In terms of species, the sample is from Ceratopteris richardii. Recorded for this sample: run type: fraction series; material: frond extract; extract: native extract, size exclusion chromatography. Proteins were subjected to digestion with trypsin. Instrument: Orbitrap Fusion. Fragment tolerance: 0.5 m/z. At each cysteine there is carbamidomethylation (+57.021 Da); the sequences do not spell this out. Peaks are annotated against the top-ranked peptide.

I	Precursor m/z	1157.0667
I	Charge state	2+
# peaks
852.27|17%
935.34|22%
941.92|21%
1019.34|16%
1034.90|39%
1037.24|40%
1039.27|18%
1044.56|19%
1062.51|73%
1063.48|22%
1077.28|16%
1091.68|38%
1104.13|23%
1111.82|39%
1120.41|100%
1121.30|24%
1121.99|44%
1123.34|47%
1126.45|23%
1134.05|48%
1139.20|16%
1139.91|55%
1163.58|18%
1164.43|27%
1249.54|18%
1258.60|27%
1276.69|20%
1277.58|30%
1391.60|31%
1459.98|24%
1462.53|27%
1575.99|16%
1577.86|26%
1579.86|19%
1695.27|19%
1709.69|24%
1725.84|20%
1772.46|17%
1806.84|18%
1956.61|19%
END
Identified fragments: {"y10+": 1062.51, "y11+": 1163.58, "y12+": 1276.69, "y13+": 1391.60, "y14+": 1462.53, "y15+": 1577.86, "b10+": 1037.24, "y12-H2O+": 1258.60, "y21-H2O++": 1091.68, "b10-H2O+": 1019.34, "y10+ isotope": 1063.48}
Shortlist:
* LLGASFFDADLTGSDLTDADLR (strong, 90%)
Elemental formula: C101H157N25O37 | Theoretical neutral mass: 2312.1172 Da | Mass error: +0.7 ppm | Share of listed intensity explained: 29% | Backbone bonds with an ion: 6 of 21 | Species: Ceratopteris richardii | Residues whose order the peaks leave open: L1-F7, G13-R22